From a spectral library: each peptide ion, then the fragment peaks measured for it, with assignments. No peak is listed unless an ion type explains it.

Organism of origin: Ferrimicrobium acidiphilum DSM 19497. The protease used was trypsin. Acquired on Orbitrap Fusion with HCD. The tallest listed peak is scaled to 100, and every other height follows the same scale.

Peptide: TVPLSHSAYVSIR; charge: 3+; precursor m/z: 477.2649
(136.08, 10) [imm Y],
(173.13, 94) [a2],
(175.12, 18) [y1],
(201.12, 18) [b2],
(225.10, 9) [internal SH],
(375.24, 13) [y3],
(410.56, 45) [y11(3+)],
(466.75, 10) [y8(2+)],
(474.31, 13) [y4],
(510.27, 20) [y9(2+)],
(606.34, 13) [y11-H2O(2+)],
(606.83, 10) [y11-NH3(2+)],
(615.34, 100) [y11(2+)],
(637.37, 19) [y5],
(708.40, 11) [y6],
(795.44, 27) [y7],
(1019.53, 26) [y9]
Posterior probability: 0.99